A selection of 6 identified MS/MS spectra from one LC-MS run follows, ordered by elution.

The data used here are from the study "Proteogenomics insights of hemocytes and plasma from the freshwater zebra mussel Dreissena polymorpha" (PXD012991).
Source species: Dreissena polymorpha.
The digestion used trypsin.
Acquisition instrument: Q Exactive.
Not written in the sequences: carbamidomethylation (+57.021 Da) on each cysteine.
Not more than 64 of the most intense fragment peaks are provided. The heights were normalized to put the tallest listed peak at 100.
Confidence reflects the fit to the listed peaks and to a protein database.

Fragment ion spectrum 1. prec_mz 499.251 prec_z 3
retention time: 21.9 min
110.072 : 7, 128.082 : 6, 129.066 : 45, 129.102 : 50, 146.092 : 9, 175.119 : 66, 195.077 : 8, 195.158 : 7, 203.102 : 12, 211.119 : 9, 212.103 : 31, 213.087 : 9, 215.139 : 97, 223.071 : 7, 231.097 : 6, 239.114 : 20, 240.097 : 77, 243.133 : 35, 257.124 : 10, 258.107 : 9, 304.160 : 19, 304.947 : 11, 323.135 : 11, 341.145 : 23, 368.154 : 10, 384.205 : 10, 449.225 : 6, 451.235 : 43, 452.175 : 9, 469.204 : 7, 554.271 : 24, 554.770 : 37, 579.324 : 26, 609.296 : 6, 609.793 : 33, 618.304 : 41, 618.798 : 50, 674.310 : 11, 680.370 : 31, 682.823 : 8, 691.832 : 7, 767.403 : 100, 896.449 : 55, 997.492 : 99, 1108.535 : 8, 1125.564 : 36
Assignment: IEQQTESTKFER (0.99)
PTMs: none | Molecular formula: C63H102N18O24 | Backbone bonds with an ion: 11 of 11 | Measured neutral mass: 1494.731 Da | Residues whose order the peaks leave open: none
Assignments:
110.072 : 7 <?>, 128.082 : 6 <?>, 129.066 : 45 <?>, 129.102 : 50 <?>, 146.092 : 9 <?>, 175.119 : 66 <y(1)>, 195.077 : 8 <?>, 195.158 : 7 <?>, 203.102 : 12 <internal-TE-CO>, 211.119 : 9 <?>, 212.103 : 31 <?>, 213.087 : 9 <internal-TE-H2O>, 215.139 : 97 <a(2)>, 223.071 : 7 <?>, 231.097 : 6 <internal-TE>, 239.114 : 20 <?>, 240.097 : 77 <internal-EQ-H2O>, 243.133 : 35 <b(2)>, 257.124 : 10 <internal-QQ>, 258.107 : 9 <internal-EQ>, 304.160 : 19 <y(2)>, 304.947 : 11 <?>, 323.135 : 11 <?>, 341.145 : 23 <?>, 368.154 : 10 <?>, 384.205 : 10 <y(6)^2>, 449.225 : 6 <?>, 451.235 : 43 <y(3)>, 452.175 : 9 <?>, 469.204 : 7 <?>, 554.271 : 24 <y(9)-H2O^2>, 554.770 : 37 <y(9)-NH3^2>, 579.324 : 26 <y(4)>, 609.296 : 6 <?>, 609.793 : 33 <?>, 618.304 : 41 <y(10)-H2O^2>, 618.798 : 50 <y(10)-NH3^2>, 674.310 : 11 <?>, 680.370 : 31 <y(5)>, 682.823 : 8 <y(11)-H2O^2>, 691.832 : 7 <y(11)^2>, 767.403 : 100 <y(6)>, 896.449 : 55 <y(7)>, 997.492 : 99 <y(8)>, 1108.535 : 8 <y(9)-NH3>, 1125.564 : 36 <y(9)>

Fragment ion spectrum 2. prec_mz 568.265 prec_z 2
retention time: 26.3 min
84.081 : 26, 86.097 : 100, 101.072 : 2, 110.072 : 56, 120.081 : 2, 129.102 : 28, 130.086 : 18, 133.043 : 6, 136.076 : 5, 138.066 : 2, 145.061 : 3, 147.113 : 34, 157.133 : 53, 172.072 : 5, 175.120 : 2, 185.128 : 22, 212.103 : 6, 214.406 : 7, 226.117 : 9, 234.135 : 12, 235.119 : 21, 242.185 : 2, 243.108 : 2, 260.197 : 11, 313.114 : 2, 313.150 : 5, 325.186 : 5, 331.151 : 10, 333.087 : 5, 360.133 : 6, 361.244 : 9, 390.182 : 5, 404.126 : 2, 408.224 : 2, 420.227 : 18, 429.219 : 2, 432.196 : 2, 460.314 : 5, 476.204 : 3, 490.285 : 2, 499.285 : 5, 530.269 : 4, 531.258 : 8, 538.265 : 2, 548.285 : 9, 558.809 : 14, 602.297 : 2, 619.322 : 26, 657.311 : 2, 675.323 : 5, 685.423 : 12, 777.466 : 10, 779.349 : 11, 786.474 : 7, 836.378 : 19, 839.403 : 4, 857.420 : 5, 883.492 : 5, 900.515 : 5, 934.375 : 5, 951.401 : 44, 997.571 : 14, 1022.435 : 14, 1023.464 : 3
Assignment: LADGCAQCLK (0.99)
PTMs: only the fixed ones | Molecular formula: C45H78N14O16S2 | Backbone bonds with an ion: 9 of 9 | Measured neutral mass: 1134.515 Da | Residues whose order the peaks leave open: none
Assignments:
84.081 : 26 <imm K-NH3>, 86.097 : 100 <imm L/I>, 101.072 : 2 <imm Q>, 110.072 : 56 <?>, 120.081 : 2 <?>, 129.102 : 28 <y(1)-H2O>, 130.086 : 18 <y(1)-NH3>, 133.043 : 6 <imm C(cam)>, 136.076 : 5 <?>, 138.066 : 2 <?>, 145.061 : 3 <?>, 147.113 : 34 <y(1)>, 157.133 : 53 <a(2)>, 172.072 : 5 <?>, 175.120 : 2 <?>, 185.128 : 22 <b(2)>, 212.103 : 6 <?>, 214.406 : 7 <?>, 226.117 : 9 <?>, 234.135 : 12 <?>, 235.119 : 21 <?>, 242.185 : 2 <y(2)-H2O>, 243.108 : 2 <?>, 260.197 : 11 <y(2)>, 313.114 : 2 <?>, 313.150 : 5 <?>, 325.186 : 5 <?>, 331.151 : 10 <?>, 333.087 : 5 <internal-DGC>, 360.133 : 6 <internal-CAQ>, 361.244 : 9 <?>, 390.182 : 5 <y(6)^2>, 404.126 : 2 <?>, 408.224 : 2 <?>, 420.227 : 18 <y(3)>, 429.219 : 2 <?>, 432.196 : 2 <?>, 460.314 : 5 <?>, 476.204 : 3 <y(8)^2>, 490.285 : 2 <?>, 499.285 : 5 <?>, 530.269 : 4 <?>, 531.258 : 8 <y(4)-NH3>, 538.265 : 2 <?>, 548.285 : 9 <y(4)>, 558.809 : 14 <?>, 602.297 : 2 <y(5)-NH3>, 619.322 : 26 <y(5)>, 657.311 : 2 <?>, 675.323 : 5 <?>, 685.423 : 12 <?>, 777.466 : 10 <?>, 779.349 : 11 <y(6)>, 786.474 : 7 <?>, 836.378 : 19 <y(7)>, 839.403 : 4 <?>, 857.420 : 5 <?>, 883.492 : 5 <?>, 900.515 : 5 <?>, 934.375 : 5 <y(8)-NH3>, 951.401 : 44 <y(8)>, 997.571 : 14 <?>, 1022.435 : 14 <y(9)>, 1023.464 : 3 <?>

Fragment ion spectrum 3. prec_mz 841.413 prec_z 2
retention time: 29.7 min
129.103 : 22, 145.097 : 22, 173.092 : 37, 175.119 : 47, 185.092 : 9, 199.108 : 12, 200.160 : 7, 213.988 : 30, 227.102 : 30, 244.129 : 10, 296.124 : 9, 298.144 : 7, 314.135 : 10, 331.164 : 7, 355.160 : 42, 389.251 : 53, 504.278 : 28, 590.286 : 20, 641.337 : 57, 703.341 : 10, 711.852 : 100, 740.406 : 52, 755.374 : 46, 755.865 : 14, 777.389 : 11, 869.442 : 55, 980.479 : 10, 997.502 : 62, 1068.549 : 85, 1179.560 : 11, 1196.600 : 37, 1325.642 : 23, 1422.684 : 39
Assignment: TASPEQAQEVHDTLR (0.99)
PTMs: none | Molecular formula: C69H112N22O27 | Backbone bonds with an ion: 12 of 14 | Measured neutral mass: 1680.811 Da | Residues whose order the peaks leave open: T1-A2, T13-L14
Assignments:
129.103 : 22 <?>, 145.097 : 22 <a(2)>, 173.092 : 37 <b(2)>, 175.119 : 47 <y(1)>, 185.092 : 9 <internal-SP>, 199.108 : 12 <internal-PE-CO>, 200.160 : 7 <?>, 213.988 : 30 <?>, 227.102 : 30 <internal-PE>, 244.129 : 10 <?>, 296.124 : 9 <internal-SPE-H2O>, 298.144 : 7 <?>, 314.135 : 10 <internal-SPE>, 331.164 : 7 <?>, 355.160 : 42 <internal-PEQ>, 389.251 : 53 <y(3)>, 504.278 : 28 <y(4)>, 590.286 : 20 <y(10)-NH3^2>, 641.337 : 57 <y(5)>, 703.341 : 10 <y(12)-NH3^2>, 711.852 : 100 <y(12)^2>, 740.406 : 52 <y(6)>, 755.374 : 46 <y(13)^2>, 755.865 : 14 <?>, 777.389 : 11 <?>, 869.442 : 55 <y(7)>, 980.479 : 10 <y(8)-NH3>, 997.502 : 62 <y(8)>, 1068.549 : 85 <y(9)>, 1179.560 : 11 <?>, 1196.600 : 37 <y(10)>, 1325.642 : 23 <y(11)>, 1422.684 : 39 <y(12)>

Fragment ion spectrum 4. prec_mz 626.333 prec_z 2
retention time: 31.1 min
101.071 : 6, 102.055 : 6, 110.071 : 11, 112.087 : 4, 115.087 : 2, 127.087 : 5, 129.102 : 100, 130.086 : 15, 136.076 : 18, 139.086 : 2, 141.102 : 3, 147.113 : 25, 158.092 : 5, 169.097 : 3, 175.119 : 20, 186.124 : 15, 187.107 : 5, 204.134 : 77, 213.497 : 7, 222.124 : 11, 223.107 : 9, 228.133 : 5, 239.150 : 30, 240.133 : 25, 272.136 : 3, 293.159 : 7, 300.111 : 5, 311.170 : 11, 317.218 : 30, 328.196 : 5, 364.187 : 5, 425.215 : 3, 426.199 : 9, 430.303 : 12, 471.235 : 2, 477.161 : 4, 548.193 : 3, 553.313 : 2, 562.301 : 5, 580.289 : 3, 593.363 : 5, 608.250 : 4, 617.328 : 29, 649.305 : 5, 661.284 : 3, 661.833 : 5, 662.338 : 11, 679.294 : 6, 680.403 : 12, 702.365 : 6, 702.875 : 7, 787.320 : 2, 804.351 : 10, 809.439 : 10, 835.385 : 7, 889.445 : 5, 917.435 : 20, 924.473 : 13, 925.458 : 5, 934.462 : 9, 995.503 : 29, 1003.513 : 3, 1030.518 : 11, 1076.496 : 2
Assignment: QKADESYLIGK (0.99)
PTMs: none | Molecular formula: C55H90N14O19 | Backbone bonds with an ion: 10 of 10 | Measured neutral mass: 1250.651 Da | Residues whose order the peaks leave open: none
Assignments:
101.071 : 6 <a(1)>, 102.055 : 6 <imm E>, 110.071 : 11 <?>, 112.087 : 4 <?>, 115.087 : 2 <?>, 127.087 : 5 <?>, 129.102 : 100 <y(1)-H2O>, 130.086 : 15 <y(1)-NH3>, 136.076 : 18 <imm Y>, 139.086 : 2 <?>, 141.102 : 3 <?>, 147.113 : 25 <y(1)>, 158.092 : 5 <?>, 169.097 : 3 <?>, 175.119 : 20 <?>, 186.124 : 15 <y(2)-H2O>, 187.107 : 5 <y(2)-NH3>, 204.134 : 77 <y(2)>, 213.497 : 7 <?>, 222.124 : 11 <?>, 223.107 : 9 <?>, 228.133 : 5 <?>, 239.150 : 30 <b(2)-H2O>, 240.133 : 25 <b(2)-NH3>, 272.136 : 3 <?>, 293.159 : 7 <?>, 300.111 : 5 <?>, 311.170 : 11 <b(3)-NH3>, 317.218 : 30 <y(3)>, 328.196 : 5 <b(3)>, 364.187 : 5 <internal-SYL>, 425.215 : 3 <b(4)-H2O>, 426.199 : 9 <b(4)-NH3>, 430.303 : 12 <y(4)>, 471.235 : 2 <?>, 477.161 : 4 <?>, 548.193 : 3 <?>, 553.313 : 2 <?>, 562.301 : 5 <y(10)^2>, 580.289 : 3 <?>, 593.363 : 5 <y(5)>, 608.250 : 4 <?>, 617.328 : 29 <p-H2O^2>, 649.305 : 5 <?>, 661.284 : 3 <?>, 661.833 : 5 <?>, 662.338 : 11 <?>, 679.294 : 6 <?>, 680.403 : 12 <y(6)>, 702.365 : 6 <?>, 702.875 : 7 <?>, 787.320 : 2 <?>, 804.351 : 10 <b(7)-H2O>, 809.439 : 10 <y(7)>, 835.385 : 7 <?>, 889.445 : 5 <?>, 917.435 : 20 <b(8)-H2O>, 924.473 : 13 <y(8)>, 925.458 : 5 <?>, 934.462 : 9 <?>, 995.503 : 29 <y(9)>, 1003.513 : 3 <?>, 1030.518 : 11 <b(9)-H2O>, 1076.496 : 2 <?>

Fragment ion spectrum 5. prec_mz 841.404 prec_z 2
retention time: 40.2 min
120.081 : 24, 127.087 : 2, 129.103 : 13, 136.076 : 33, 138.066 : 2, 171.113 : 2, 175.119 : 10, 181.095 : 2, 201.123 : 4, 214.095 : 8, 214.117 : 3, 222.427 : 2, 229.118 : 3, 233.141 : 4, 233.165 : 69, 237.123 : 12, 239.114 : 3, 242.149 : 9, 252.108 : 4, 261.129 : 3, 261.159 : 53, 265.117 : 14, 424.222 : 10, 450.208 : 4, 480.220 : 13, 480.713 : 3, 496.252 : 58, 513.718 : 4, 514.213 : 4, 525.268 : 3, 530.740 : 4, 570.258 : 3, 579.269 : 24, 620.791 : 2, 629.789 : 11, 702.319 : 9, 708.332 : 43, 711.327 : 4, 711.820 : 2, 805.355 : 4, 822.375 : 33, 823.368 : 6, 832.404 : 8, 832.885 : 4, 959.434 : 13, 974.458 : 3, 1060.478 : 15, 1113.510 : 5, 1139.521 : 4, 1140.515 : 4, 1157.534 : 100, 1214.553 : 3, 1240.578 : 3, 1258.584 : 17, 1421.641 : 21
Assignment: FIYTPTHNPDGTYR (0.99)
PTMs: none | Molecular formula: C77H108N20O23 | Backbone bonds with an ion: 9 of 13 | Measured neutral mass: 1680.793 Da | Residues whose order the peaks leave open: F1-I2, P9-D10, G11-Y13
Assignments:
120.081 : 24 <imm F>, 127.087 : 2 <?>, 129.103 : 13 <?>, 136.076 : 33 <imm Y>, 138.066 : 2 <?>, 171.113 : 2 <?>, 175.119 : 10 <y(1)>, 181.095 : 2 <?>, 201.123 : 4 <?>, 214.095 : 8 <?>, 214.117 : 3 <?>, 222.427 : 2 <?>, 229.118 : 3 <?>, 233.141 : 4 <?>, 233.165 : 69 <a(2)>, 237.123 : 12 <internal-YT-CO>, 239.114 : 3 <internal-TH>, 242.149 : 9 <?>, 252.108 : 4 <internal-HN>, 261.129 : 3 <?>, 261.159 : 53 <b(2)>, 265.117 : 14 <internal-YT>, 424.222 : 10 <b(3)>, 450.208 : 4 <internal-PTHN>, 480.220 : 13 <y(8)^2>, 480.713 : 3 <?>, 496.252 : 58 <y(4)>, 513.718 : 4 <?>, 514.213 : 4 <?>, 525.268 : 3 <b(4)>, 530.740 : 4 <y(9)^2>, 570.258 : 3 <y(10)-H2O^2>, 579.269 : 24 <y(10)^2>, 620.791 : 2 <y(11)-H2O^2>, 629.789 : 11 <y(11)^2>, 702.319 : 9 <y(12)-H2O^2>, 708.332 : 43 <y(6)>, 711.327 : 4 <y(12)^2>, 711.820 : 2 <?>, 805.355 : 4 <y(7)-NH3>, 822.375 : 33 <y(7)>, 823.368 : 6 <?>, 832.404 : 8 <p-H2O^2>, 832.885 : 4 <p-NH3^2>, 959.434 : 13 <y(8)>, 974.458 : 3 <b(8)>, 1060.478 : 15 <y(9)>, 1113.510 : 5 <?>, 1139.521 : 4 <y(10)-H2O>, 1140.515 : 4 <y(10)-NH3>, 1157.534 : 100 <y(10)>, 1214.553 : 3 <?>, 1240.578 : 3 <y(11)-H2O>, 1258.584 : 17 <y(11)>, 1421.641 : 21 <y(12)>

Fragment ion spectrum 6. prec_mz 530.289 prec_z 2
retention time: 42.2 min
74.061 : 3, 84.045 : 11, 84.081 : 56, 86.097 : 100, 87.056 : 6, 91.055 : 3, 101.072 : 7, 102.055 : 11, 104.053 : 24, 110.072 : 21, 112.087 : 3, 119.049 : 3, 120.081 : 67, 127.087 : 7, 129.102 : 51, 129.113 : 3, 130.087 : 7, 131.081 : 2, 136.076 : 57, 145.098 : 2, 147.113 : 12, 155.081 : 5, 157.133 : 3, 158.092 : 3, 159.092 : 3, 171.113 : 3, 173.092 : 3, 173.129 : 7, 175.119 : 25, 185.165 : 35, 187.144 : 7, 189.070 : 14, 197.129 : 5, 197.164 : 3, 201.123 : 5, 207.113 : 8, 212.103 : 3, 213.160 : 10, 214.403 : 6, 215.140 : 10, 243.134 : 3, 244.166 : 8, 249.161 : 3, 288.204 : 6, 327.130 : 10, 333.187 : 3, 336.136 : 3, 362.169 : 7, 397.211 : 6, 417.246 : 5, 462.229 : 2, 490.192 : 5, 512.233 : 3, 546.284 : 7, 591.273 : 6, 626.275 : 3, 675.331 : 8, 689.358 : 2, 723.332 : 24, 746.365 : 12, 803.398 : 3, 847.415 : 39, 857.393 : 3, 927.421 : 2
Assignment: VLTAEELER (0.99)
PTMs: none | Molecular formula: C45H78N12O17 | Backbone bonds with an ion: 6 of 8 | Measured neutral mass: 1058.563 Da | Residues whose order the peaks leave open: V1-L2, L7-E8
Assignments:
74.061 : 3 <imm T>, 84.045 : 11 <imm E-H2O>, 84.081 : 56 <?>, 86.097 : 100 <imm L/I>, 87.056 : 6 <?>, 91.055 : 3 <?>, 101.072 : 7 <?>, 102.055 : 11 <imm E>, 104.053 : 24 <?>, 110.072 : 21 <?>, 112.087 : 3 <imm R-NH3>, 119.049 : 3 <?>, 120.081 : 67 <?>, 127.087 : 7 <?>, 129.102 : 51 <?>, 129.113 : 3 <imm R>, 130.087 : 7 <?>, 131.081 : 2 <?>, 136.076 : 57 <?>, 145.098 : 2 <?>, 147.113 : 12 <?>, 155.081 : 5 <?>, 157.133 : 3 <?>, 158.092 : 3 <y(1)-NH3>, 159.092 : 3 <?>, 171.113 : 3 <?>, 173.092 : 3 <?>, 173.129 : 7 <?>, 175.119 : 25 <y(1)>, 185.165 : 35 <a(2)>, 187.144 : 7 <?>, 189.070 : 14 <?>, 197.129 : 5 <?>, 197.164 : 3 <?>, 201.123 : 5 <?>, 207.113 : 8 <?>, 212.103 : 3 <?>, 213.160 : 10 <b(2)>, 214.403 : 6 <?>, 215.140 : 10 <?>, 243.134 : 3 <?>, 244.166 : 8 <?>, 249.161 : 3 <?>, 288.204 : 6 <?>, 327.130 : 10 <?>, 333.187 : 3 <?>, 336.136 : 3 <?>, 362.169 : 7 <?>, 397.211 : 6 <?>, 417.246 : 5 <y(3)>, 462.229 : 2 <?>, 490.192 : 5 <?>, 512.233 : 3 <?>, 546.284 : 7 <y(4)>, 591.273 : 6 <?>, 626.275 : 3 <?>, 675.331 : 8 <y(5)>, 689.358 : 2 <?>, 723.332 : 24 <?>, 746.365 : 12 <y(6)>, 803.398 : 3 <?>, 847.415 : 39 <y(7)>, 857.393 : 3 <?>, 927.421 : 2 <?>